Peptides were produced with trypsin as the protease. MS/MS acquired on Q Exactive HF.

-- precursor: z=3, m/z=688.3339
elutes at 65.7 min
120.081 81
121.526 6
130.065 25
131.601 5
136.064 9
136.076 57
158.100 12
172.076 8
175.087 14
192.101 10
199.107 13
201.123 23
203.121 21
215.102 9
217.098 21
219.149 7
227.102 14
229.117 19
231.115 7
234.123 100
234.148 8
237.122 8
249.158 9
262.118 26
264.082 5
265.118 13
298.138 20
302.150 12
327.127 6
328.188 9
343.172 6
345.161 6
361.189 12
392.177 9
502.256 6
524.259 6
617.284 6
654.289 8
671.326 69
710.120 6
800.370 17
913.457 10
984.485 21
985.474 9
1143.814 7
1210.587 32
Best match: NFVDLYTPEALEPHRDF
Estimated confidence: 90%
Theoretical neutral mass: 2061.9796 Da | Share of listed intensity explained: 71% | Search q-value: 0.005 | Protein match: Ice nucleation protein (PROFUN_00189, A0A2P6P0Y4) | Location: 685-701 | Observed mass: 2061.980 Da | Termini: one end was not made by the enzyme
Assigned peaks:
120.081,imm(F)
136.076,imm(Y)
199.107,TP internal
201.123,DL-CO internal
215.102,VD internal
227.102,PE internal
229.117,DL internal
234.123,a2+
237.122,YT-CO internal
262.118,b2+
265.118,YT internal
298.138,PEA internal
328.188,VDL internal
343.172,b3-H2O+
361.189,b3+
392.177,y6-NH3++
654.289,y5-NH3+
671.326,y5+
800.370,y6+
913.457,y7+
984.485,y8+
1210.587,y10+